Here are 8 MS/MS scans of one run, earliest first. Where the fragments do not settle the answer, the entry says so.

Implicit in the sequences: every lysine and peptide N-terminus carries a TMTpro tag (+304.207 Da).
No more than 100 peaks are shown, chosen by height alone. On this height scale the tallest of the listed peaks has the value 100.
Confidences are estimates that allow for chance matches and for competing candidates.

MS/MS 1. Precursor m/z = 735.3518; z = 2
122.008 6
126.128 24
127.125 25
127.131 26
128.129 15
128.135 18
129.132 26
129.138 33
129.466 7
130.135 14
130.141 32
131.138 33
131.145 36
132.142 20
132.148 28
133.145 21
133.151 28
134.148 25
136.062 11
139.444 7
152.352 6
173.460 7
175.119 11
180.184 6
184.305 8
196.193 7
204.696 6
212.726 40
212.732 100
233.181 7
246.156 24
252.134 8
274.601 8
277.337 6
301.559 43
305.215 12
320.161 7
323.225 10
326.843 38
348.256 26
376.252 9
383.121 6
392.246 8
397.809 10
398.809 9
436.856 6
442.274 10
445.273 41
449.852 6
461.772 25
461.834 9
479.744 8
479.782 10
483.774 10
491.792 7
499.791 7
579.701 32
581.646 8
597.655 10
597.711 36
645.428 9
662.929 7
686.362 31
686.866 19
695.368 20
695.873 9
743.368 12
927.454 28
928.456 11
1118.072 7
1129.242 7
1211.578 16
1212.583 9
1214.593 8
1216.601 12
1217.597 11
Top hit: AS(ph)PSPSPSEAR
Probability correct: 0.99
PTMs: phosphorylation on S2
Elemental formula: C52[13C]7H98N15[15N]2O24P
Share of listed intensity explained: 48%
Species: Mus musculus
Peak assignments:
  126.128 reporter
  127.125 reporter
  127.131 reporter
  128.129 reporter
  128.135 reporter
  129.132 reporter
  129.138 reporter
  130.135 reporter
  130.141 reporter
  131.138 reporter
  131.145 reporter
  132.142 reporter
  132.148 reporter
  133.145 reporter
  133.151 reporter
  134.148 reporter
  175.119 y1
  246.156 y2
  305.215 intact tag
  348.256 a1
  376.252 b1
  445.273 b2-H3PO4
  686.362 precursor-H3PO4^2
  686.866 precursor-H3PO4^2 iso1
  743.368 y7
  927.454 y9
  928.456 y9 iso1

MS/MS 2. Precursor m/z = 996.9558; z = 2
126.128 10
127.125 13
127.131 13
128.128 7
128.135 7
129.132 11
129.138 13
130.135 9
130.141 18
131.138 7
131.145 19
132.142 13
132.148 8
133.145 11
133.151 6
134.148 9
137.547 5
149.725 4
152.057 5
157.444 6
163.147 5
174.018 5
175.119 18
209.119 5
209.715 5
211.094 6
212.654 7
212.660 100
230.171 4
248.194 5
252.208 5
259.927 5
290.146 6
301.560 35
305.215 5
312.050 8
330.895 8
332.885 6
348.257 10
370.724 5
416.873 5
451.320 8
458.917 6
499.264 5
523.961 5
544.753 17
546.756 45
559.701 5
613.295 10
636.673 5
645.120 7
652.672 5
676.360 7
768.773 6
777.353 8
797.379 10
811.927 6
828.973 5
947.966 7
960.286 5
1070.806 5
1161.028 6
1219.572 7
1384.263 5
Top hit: GGQEPAGAGS(ph)PSPPEDR
Probability correct: 0.85
PTMs: phosphorylation on S10
Elemental formula: C73[13C]7H127N22[15N]2O33P
Share of listed intensity explained: 38%
Species: Mus musculus
Peak assignments:
  126.128 reporter
  127.125 reporter
  127.131 reporter
  128.128 reporter
  128.135 reporter
  129.132 reporter
  129.138 reporter
  130.135 reporter
  130.141 reporter
  131.138 reporter
  131.145 reporter
  132.142 reporter
  132.148 reporter
  133.145 reporter
  133.151 reporter
  134.148 reporter
  175.119 y1
  290.146 y2
  305.215 intact tag
  613.295 y5
  676.360 b4
  797.379 y7
  947.966 precursor-H3PO4^2
  1219.572 y13-H3PO4

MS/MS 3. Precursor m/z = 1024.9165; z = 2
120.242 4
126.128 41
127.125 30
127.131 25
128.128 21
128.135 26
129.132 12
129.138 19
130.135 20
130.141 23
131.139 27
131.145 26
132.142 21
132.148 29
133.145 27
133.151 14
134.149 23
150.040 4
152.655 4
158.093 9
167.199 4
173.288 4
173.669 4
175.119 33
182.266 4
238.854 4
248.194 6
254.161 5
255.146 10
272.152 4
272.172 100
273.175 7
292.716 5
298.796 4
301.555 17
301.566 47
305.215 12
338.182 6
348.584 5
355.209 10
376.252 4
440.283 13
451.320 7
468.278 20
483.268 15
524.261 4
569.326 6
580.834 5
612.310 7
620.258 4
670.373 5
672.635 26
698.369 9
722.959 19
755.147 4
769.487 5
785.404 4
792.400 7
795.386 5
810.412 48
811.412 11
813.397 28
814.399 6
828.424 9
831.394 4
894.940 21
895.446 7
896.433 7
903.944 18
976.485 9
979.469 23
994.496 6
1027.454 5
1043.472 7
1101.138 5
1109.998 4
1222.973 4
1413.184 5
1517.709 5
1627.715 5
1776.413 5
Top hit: YTEDM(ox)T(ph)PTEQT(ph)PR
Probability correct: 0.99
PTMs: oxidation on M5, phosphorylation on T6 and phosphorylation on T11
Elemental formula: C73[13C]7H128N18[15N]2O36P2S
Share of listed intensity explained: 69%
Species: Mus musculus
Peak assignments:
  126.128 reporter
  127.125 reporter
  127.131 reporter
  128.128 reporter
  128.135 reporter
  129.132 reporter
  129.138 reporter
  130.135 reporter
  130.141 reporter
  131.139 reporter
  131.145 reporter
  132.142 reporter
  132.148 reporter
  133.145 reporter
  133.151 reporter
  134.149 reporter
  158.093 y1-NH3
  175.119 y1
  254.161 y2-H2O
  255.146 y2-NH3
  272.172 y2
  273.175 y2 iso1
  305.215 intact tag
  355.209 y3-H3PO4
  440.283 a1
  468.278 b1
  483.268 y4-H3PO4
  569.326 b2
  612.310 y5-H3PO4
  670.373 a3
  698.369 b3
  785.404 a4
  795.386 b4-H2O
  810.412 y7-H3PO4
  811.412 y7-H3PO4 iso1
  813.397 b4
  814.399 b4 iso1
  896.433 b5-CH4SO
  1043.472 b6-H3PO4

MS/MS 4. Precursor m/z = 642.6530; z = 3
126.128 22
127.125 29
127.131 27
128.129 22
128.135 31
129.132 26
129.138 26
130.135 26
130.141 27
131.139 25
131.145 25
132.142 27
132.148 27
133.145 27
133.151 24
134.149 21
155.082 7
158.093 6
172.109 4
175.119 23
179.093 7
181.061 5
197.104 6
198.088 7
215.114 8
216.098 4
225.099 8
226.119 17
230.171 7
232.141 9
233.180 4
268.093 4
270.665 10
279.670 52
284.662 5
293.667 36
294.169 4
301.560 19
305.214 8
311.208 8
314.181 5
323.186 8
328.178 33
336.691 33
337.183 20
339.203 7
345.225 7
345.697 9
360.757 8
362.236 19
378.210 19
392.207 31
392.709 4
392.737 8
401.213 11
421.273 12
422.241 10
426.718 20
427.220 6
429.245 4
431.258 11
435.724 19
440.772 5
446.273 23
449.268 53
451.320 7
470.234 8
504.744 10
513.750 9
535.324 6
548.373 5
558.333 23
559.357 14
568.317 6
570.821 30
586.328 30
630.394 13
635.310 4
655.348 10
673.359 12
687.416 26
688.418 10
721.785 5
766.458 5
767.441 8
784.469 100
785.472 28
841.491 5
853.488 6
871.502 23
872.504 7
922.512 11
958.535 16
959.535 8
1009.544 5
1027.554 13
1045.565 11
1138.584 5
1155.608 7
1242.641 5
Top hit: GSHSQS(ph)SSPGALTLGR
Probability correct: 0.90
Could also be: GSHS(ph)QSSSPGALTLGR 0.10
The fragments leave the site open.
PTMs: phosphorylation on S6
Elemental formula: C70[13C]7H130N23[15N]2O30P
Share of listed intensity explained: 77%
Species: Mus musculus
Peak assignments for the first candidate:
  126.128 reporter
  127.125 reporter
  127.131 reporter
  128.129 reporter
  128.135 reporter
  129.132 reporter
  129.138 reporter
  130.135 reporter
  130.141 reporter
  131.139 reporter
  131.145 reporter
  132.142 reporter
  132.148 reporter
  133.145 reporter
  133.151 reporter
  134.149 reporter
  155.082 int. PG
  158.093 y1-NH3
  175.119 y1
  197.104 int. SH-CO
  198.088 int. SQ-H2O
  215.114 y2-NH3
  216.098 int. SQ
  225.099 int. SH
  226.119 int. PGA
  232.141 y2
  284.662 b3-H2O^2
  293.667 b3^2
  294.169 b3^2 iso1
  305.214 intact tag
  328.178 b4-H2O^2
  337.183 b4^2
  339.203 int. PGAL
  345.225 y3
  362.236 b1
  392.207 b5-H2O^2
  392.709 b5-H2O^2 iso1
  392.737 y8^2
  401.213 b5^2
  421.273 a2
  429.245 y4-NH3
  431.258 b2-H2O
  435.724 b6-H3PO4^2
  446.273 y4
  449.268 b2
  558.333 a3
  559.357 y5
  568.317 b3-H2O
  586.328 b3
  630.394 y6
  635.310 b11-H3PO4^2
  655.348 b4-H2O
  673.359 b4
  687.416 y7
  688.418 y7 iso1
  766.458 y8-H2O
  767.441 y8-NH3
  784.469 y8
  785.472 y8 iso1
  853.488 y9-H2O
  871.502 y9
  872.504 y9 iso1
  958.535 y10
  959.535 y10 iso1
  1027.554 y11-H3PO4
  1155.608 y12-H3PO4
  1242.641 y13-H3PO4

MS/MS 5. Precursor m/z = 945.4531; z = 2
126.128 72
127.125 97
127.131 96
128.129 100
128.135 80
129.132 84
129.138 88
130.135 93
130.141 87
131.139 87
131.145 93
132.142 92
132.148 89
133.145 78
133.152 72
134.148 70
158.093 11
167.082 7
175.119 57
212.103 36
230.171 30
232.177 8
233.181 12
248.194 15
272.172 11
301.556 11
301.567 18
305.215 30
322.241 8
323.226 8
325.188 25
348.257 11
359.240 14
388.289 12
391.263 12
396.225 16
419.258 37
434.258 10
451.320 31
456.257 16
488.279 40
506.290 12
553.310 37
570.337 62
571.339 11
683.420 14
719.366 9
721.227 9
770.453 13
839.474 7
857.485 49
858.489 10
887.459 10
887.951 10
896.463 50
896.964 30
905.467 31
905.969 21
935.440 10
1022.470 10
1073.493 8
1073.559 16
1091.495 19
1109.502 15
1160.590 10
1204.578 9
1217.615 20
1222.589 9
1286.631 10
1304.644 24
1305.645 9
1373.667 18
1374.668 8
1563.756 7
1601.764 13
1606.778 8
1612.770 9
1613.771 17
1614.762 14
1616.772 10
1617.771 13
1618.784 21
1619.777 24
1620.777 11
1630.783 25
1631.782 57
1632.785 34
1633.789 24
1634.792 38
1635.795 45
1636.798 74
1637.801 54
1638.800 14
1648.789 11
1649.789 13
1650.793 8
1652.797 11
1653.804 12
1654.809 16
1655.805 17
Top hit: NSS(ph)GSSESSLPNLAR
Probability correct: 0.65
Could also be: NS(ph)SGSSESSLPNLAR 0.25; NSSGS(ph)SESSLPNLAR 0.10
The fragments leave the site open.
Species: Mus musculus
Peak assignments for the first candidate:
  126.128 reporter
  127.125 reporter
  127.131 reporter
  128.129 reporter
  128.135 reporter
  129.132 reporter
  129.138 reporter
  130.135 reporter
  130.141 reporter
  131.139 reporter
  131.145 reporter
  132.142 reporter
  132.148 reporter
  133.145 reporter
  133.152 reporter
  134.148 reporter
  158.093 y1-NH3
  175.119 y1
  305.215 intact tag
  325.188 int. LPN
  359.240 y3
  391.263 a1
  396.225 int. PNLA
  419.258 b1
  456.257 y4-NH3
  488.279 b2-H2O
  506.290 b2
  553.310 y5-NH3
  570.337 y5
  571.339 y5 iso1
  683.420 y6
  719.366 b5-H3PO4
  770.453 y7
  839.474 y8-H2O
  857.485 y8
  858.489 y8 iso1
  896.463 precursor-H3PO4^2
  896.964 precursor-H3PO4^2 iso1
  935.440 b7-H3PO4
  1022.470 b8-H3PO4
  1073.559 y10
  1109.502 b9-H3PO4
  1160.590 y11
  1217.615 y12
  1222.589 b10-H3PO4
  1286.631 y13-H3PO4
  1373.667 y14-H3PO4
  1374.668 y14-H3PO4 iso1

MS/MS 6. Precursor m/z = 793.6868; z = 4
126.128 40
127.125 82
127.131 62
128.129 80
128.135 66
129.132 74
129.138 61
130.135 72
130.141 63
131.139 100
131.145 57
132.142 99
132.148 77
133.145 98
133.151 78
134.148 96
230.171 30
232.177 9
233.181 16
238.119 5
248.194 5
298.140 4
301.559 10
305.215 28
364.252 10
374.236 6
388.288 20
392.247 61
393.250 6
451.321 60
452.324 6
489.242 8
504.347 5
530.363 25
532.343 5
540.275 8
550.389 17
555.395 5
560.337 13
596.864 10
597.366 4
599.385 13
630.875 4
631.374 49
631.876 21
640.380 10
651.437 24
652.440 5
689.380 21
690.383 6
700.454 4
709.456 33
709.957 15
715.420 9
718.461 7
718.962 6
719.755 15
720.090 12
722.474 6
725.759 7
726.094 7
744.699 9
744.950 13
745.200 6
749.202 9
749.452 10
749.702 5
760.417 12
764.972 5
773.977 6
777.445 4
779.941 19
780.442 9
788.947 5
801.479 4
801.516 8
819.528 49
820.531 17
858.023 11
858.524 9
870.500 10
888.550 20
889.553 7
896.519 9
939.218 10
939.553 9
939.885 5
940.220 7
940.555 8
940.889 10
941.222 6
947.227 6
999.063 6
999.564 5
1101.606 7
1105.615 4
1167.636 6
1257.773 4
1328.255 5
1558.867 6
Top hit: SPAEAKS(ph)PAEPKS(ph)PATVK
Probability correct: 0.99
PTMs: phosphorylation on S7 and phosphorylation on S13
Elemental formula: C110[13C]28H233N25[15N]8O45P2
Share of listed intensity explained: 82%
Species: Mus musculus
Peak assignments:
  126.128 reporter
  127.125 reporter
  127.131 reporter
  128.129 reporter
  128.135 reporter
  129.132 reporter
  129.138 reporter
  130.135 reporter
  130.141 reporter
  131.139 reporter
  131.145 reporter
  132.142 reporter
  132.148 reporter
  133.145 reporter
  133.151 reporter
  134.148 reporter
  298.140 int. PAE
  305.215 intact tag
  364.252 a1
  392.247 b1
  393.250 b1 iso1
  451.321 y1
  452.324 y1 iso1
  504.347 int. AK
  530.363 int. PK
  532.343 a3
  550.389 y2
  560.337 b3
  596.864 b6^2
  597.366 b6^2 iso1
  631.374 b7-H3PO4^2
  631.876 b7-H3PO4^2 iso1
  651.437 y3
  652.440 y3 iso1
  689.380 b4
  690.383 b4 iso1
  709.456 y8-H3PO4^2
  709.957 y8-H3PO4^2 iso1
  715.420 b9-H3PO4^2
  722.474 y4
  760.417 b5
  773.977 y9-H3PO4^2
  779.941 b10-H3PO4^2
  780.442 b10-H3PO4^2 iso1
  801.479 int. PAEAK
  801.516 y5-H2O
  819.528 y5
  820.531 y5 iso1
  858.023 y11-H3PO4^2
  858.524 y11-H3PO4^2 iso1
  888.550 y6-H3PO4
  889.553 y6-H3PO4 iso1
  1558.867 b10-H3PO4

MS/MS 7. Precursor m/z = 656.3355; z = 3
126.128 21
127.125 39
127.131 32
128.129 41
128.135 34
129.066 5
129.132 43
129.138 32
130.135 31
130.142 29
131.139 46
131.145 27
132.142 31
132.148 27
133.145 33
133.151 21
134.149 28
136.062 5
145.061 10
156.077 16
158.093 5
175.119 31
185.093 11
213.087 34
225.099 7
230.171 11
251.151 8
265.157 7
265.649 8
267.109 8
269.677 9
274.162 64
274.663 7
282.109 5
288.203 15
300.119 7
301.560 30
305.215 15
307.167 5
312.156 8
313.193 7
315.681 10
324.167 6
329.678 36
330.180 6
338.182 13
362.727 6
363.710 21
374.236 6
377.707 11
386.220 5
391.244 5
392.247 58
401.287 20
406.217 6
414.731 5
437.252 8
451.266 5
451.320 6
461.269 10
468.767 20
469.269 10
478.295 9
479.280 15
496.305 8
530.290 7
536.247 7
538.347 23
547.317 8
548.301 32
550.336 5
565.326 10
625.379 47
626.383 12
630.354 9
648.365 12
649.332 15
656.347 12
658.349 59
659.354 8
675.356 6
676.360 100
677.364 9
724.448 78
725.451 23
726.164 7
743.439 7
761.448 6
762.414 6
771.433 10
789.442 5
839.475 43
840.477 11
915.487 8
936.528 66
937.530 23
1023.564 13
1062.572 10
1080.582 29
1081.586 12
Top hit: SSS(ph)QLGSPDVSHLIR
Probability correct: 0.98
PTMs: phosphorylation on S3
Elemental formula: C74[13C]7H137N22[15N]2O30P
Share of listed intensity explained: 75%
Species: Mus musculus
Peak assignments:
  126.128 reporter
  127.125 reporter
  127.131 reporter
  128.129 reporter
  128.135 reporter
  129.132 reporter
  129.138 reporter
  130.135 reporter
  130.142 reporter
  131.139 reporter
  131.145 reporter
  132.142 reporter
  132.148 reporter
  133.145 reporter
  133.151 reporter
  134.149 reporter
  145.061 int. GS
  158.093 y1-NH3
  175.119 y1
  185.093 int. SP
  213.087 int. PD
  225.099 int. SH
  251.151 int. HL
  269.677 y4^2
  282.109 int. SPD-H2O
  288.203 y2
  300.119 int. SPD
  305.215 intact tag
  312.156 int. PDV
  313.193 y5^2
  324.167 int. VSH
  338.182 int. SHL
  362.727 y6^2
  392.247 b1
  401.287 y3
  437.252 int. VSHL
  451.266 int. SHLI
  461.269 b2-H2O
  468.767 y8^2
  469.269 y8^2 iso1
  479.280 b2
  536.247 int. PDVSH
  538.347 y4
  548.301 b3-H3PO4
  625.379 y5
  626.383 y5 iso1
  649.332 int. PDVSHL
  676.360 b4-H3PO4
  677.364 b4-H3PO4 iso1
  724.448 y6
  725.451 y6 iso1
  789.442 b5-H3PO4
  839.475 y7
  840.477 y7 iso1
  936.528 y8
  937.530 y8 iso1
  1023.564 y9
  1062.572 y10-H2O
  1080.582 y10
  1081.586 y10 iso1

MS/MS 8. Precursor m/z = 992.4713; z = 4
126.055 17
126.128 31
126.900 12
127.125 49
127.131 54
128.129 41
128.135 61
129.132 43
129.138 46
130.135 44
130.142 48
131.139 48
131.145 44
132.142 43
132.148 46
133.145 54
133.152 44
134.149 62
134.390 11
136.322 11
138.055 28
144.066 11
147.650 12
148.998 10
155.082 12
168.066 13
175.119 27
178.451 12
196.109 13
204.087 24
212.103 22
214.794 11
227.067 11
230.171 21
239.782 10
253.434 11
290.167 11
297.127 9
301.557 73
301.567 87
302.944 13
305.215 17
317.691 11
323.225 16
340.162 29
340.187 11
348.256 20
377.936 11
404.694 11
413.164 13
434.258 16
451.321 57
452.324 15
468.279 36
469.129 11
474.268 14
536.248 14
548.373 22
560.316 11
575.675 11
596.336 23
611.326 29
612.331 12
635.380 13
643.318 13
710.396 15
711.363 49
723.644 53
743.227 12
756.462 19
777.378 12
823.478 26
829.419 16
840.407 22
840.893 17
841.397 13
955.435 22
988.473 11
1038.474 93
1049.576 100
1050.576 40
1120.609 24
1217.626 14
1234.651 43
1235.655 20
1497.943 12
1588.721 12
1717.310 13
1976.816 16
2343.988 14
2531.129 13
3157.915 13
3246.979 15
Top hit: YQDEDT(ph)PPLEHS(ph)PAHLPNQVNAPELVHVAER
Probability correct: 0.90
PTMs: phosphorylation on T6 and phosphorylation on S12
Elemental formula: C161[13C]7H259N45[15N]2O60P2
Share of listed intensity explained: 59%
Species: Mus musculus
Peak assignments:
  126.128 reporter
  127.125 reporter
  127.131 reporter
  128.129 reporter
  128.135 reporter
  129.132 reporter
  129.138 reporter
  130.135 reporter
  130.142 reporter
  131.139 reporter
  131.145 reporter
  132.142 reporter
  132.148 reporter
  133.145 reporter
  133.152 reporter
  134.149 reporter
  175.119 y1
  305.215 intact tag
  340.162 int. PNQ
  340.187 int. PLE
  468.279 b1
  474.268 y4
  596.336 b2
  611.326 y5
  612.331 y5 iso1
  710.396 y6
  711.363 b3
  823.478 y7
  840.407 b4
  955.435 b5
  1038.474 b6-H3PO4
  1049.576 y9
  1050.576 y9 iso1
  1120.609 y10
  1217.626 y11-NH3
  1234.651 y11
  1235.655 y11 iso1

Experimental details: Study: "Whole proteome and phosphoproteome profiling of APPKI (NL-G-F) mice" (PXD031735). organism=Mus musculus. Sample details: material: brain. Peptides were generated by digestion with trypsin. The peptide ions were fragmented by HCD; the mass spectrometer was Q Exactive HF.